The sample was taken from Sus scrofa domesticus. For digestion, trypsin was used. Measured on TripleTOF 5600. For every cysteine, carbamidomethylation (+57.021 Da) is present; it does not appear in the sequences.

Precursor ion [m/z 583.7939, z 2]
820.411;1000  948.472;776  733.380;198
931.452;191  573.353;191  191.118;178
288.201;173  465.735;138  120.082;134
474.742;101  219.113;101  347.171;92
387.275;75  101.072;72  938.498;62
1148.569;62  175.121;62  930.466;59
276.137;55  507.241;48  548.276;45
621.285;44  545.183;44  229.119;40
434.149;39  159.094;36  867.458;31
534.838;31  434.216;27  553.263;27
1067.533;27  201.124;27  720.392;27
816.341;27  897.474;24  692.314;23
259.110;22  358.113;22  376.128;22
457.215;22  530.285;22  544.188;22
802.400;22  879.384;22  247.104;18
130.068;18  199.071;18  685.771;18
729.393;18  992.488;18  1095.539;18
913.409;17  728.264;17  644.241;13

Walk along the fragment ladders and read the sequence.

The precursor m/z of 583.7939 at charge 2+ translates to a neutral mass of 1165.573 Da.

Starting from water plus a proton (19.018), the y series reads from the C-terminus:
y1 175.121: +156.103 = R
y2 288.201: +113.080 = L/I
y3 387.275: +99.074 = V
y4 573.353: +186.078 = W
y5 733.380: +160.027 = C(+57.02)
y6 820.411: +87.031 = S
y7 948.472: +128.061 = Q
y8 1095.539: +147.067 = F
How far from the last y ion to MH+? 71.04 = A

b series (read from the N-terminus; start 1.007, a proton):
b2 219.113: +218.106 = a gap consistent with A + F
b3 347.171: +128.058 = Q
b? 879.384: +532.213 = a stretch that the mass alone does not identify
MH+ less water exceeds the last b ion by 269.19, corresponding to a gap consistent with L/I + R

Answer: the peptide is AFQSCWVLR, with calculated mass 1165.570 Da. The mass differences alone cannot distinguish L from I.

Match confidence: 99%
Peaks accounted for:
mz,ion
820.411,y6
948.472,y7
733.380,y5
931.452,y7-NH3
573.353,y4
191.118,a2
288.201,y2
465.735,y7-H2O++
120.082,immonium F
474.742,y7++
219.113,b2
347.171,b3
387.275,y3
101.072,immonium Q
175.121,y1
930.466,y7-H2O
276.137,internal-FQ
548.276,y8++
434.149,internal-SCW
159.094,immonium W
376.128,internal-QSC
802.400,y6-H2O
879.384,b7
1095.539,y8